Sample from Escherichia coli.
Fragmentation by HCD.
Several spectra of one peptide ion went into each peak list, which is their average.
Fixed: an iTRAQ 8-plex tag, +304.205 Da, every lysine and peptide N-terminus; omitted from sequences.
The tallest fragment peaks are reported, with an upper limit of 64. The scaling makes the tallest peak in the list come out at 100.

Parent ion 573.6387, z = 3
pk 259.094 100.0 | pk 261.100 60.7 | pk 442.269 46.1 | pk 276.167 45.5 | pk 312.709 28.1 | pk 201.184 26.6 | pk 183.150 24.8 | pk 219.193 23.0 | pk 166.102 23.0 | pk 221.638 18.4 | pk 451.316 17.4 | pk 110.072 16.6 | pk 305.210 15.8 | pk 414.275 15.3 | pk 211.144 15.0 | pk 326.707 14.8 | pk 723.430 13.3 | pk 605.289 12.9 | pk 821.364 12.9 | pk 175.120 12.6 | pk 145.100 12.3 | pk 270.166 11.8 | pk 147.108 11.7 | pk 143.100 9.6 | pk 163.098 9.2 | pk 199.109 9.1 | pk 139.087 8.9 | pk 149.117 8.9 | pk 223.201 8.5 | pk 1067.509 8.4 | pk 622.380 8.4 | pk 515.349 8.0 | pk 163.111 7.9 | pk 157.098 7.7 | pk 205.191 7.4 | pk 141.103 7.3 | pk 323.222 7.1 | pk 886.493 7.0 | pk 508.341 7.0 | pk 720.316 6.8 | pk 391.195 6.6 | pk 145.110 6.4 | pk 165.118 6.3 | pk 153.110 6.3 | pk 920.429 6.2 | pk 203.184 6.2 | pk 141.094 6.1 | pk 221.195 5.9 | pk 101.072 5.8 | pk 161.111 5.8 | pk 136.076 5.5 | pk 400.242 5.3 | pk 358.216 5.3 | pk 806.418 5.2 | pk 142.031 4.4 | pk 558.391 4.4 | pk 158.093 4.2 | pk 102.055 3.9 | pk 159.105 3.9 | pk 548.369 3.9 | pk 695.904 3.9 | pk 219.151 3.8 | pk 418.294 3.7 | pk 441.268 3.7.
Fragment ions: y1 +R (175.12), y2 +T (276.17), y3 +D (391.20), y5 +VD (605.29), y6 +N(+0.98) (720.32), y7 +T (821.36), y8 +V (920.43), y9 +F (1067.51), b1 +H (442.27), b1^2+ (221.64), b2^2+ +P (270.17), b3^2+ +L (326.71), b4^2+ +F (400.24), y1-NH3 (158.09), a1 (414.28), PLF internal (358.22), imm H (110.07), intact tag (305.21)
Suggested sequence: HPLFVTN(+0.98)VDDTR [99%]
PTMs: deamidation on N7; Molecular formula: C69[13C]7H119N20[15N]O24; Calculated monoisotopic mass: 1717.8942 Da; Species: Escherichia coli